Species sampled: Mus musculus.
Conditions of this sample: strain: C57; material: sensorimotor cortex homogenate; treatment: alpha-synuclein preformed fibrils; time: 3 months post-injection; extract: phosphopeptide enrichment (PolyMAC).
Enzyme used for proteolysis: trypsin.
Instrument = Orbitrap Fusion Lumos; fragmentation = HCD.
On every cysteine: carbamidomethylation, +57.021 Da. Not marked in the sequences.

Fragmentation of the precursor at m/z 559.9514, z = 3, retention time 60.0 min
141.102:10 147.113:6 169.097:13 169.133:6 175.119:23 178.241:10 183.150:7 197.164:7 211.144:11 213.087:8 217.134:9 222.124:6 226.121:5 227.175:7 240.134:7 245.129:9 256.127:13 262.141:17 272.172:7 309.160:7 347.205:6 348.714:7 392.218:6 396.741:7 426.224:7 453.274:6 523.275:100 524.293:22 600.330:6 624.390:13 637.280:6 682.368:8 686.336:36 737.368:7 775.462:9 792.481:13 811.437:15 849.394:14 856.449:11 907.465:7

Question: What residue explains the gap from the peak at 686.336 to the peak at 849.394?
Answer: Difference 163.058, in line with tyrosine (Y) (residue mass 163.063).

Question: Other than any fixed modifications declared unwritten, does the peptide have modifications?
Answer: None.

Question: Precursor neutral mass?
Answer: 1676.832 Da. Working: subtract the proton mass 1.00728 from the m/z, then multiply by 3.

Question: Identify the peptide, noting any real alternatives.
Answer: FPLIEQTYYPNHR
Match probability: 99%

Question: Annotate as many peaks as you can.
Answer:
y1 175.119
internal PL-CO 183.150
internal PL 211.144
a2 217.134
internal LI 227.175
b2 245.129
y4++ 262.141
y3 426.224
y4 523.275
b5 600.330
y5 686.336
b7-H2O 811.437
y6 849.394

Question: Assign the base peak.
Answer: At m/z 523.275 the ion is y4, which denotes the last 4 residues (PNHR), charge 1+.